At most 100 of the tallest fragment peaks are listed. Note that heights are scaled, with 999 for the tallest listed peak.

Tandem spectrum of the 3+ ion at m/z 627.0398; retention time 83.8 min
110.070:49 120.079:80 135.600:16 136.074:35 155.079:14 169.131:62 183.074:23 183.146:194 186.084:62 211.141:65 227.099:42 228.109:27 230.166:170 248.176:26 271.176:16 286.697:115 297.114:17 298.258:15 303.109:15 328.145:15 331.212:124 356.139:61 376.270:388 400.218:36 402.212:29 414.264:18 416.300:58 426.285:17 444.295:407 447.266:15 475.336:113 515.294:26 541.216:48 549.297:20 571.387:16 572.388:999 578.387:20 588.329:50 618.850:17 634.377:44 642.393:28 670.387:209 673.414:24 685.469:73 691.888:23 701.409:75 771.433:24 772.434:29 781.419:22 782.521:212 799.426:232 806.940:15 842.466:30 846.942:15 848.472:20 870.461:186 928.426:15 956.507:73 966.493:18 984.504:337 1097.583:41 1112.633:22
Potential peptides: {"(tmt)-TIPEEANIPIPVK(tmt)": "99%"}
PTMs: a TMT 6/10/11-plex tag on the N-terminus and a TMT 6/10/11-plex tag on K13 | Formula: C81[13C]8H149N17[15N]2O24 | Calculated mass: 1878.1232 Da | Matched intensity: 82% | Cleavages seen: 11 of 12 | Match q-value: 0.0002 | Source protein: Peptidyl-glycine alpha-amidating monooxygenase (Pam, P97467) | Protein positions: 344-356 | Organism: Mus musculus
Fragment matches: [(572.388, "y3"), (444.295, "b2"), (376.270, "y1"), (984.504, "b7"), (799.426, "b5"), (782.521, "y5"), (670.387, "b4"), (183.146, "int. IP-CO"), (870.461, "b6"), (230.166, "cleaved tag"), (331.212, "b1"), (286.697, "y3 2+"), (475.336, "y2"), (956.507, "a7"), (685.469, "y4"), (211.141, "int. IP"), (186.084, "int. AN"), (356.139, "int. PEE"), (416.300, "a2"), (541.216, "int. PEEAN"), (227.099, "int. PE"), (1097.583, "b8"), (842.466, "a6"), (642.393, "a4"), (771.433, "a5"), (781.419, "b5-H2O"), (966.493, "b7-H2O"), (426.285, "b2-H2O")]

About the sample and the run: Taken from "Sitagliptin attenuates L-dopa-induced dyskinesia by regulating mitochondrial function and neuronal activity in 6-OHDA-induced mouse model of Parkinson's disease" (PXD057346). The biological material was derived from Mus musculus. Conditions of this sample: run type: fraction series; material: striatum; mixed conditions: vehicle + L-dopa and sitagliptin + L-dopa; fraction: fraction 03. Proteolysis: trypsin. Fragmentation by HCD; spectra measured on Orbitrap Exploris 240.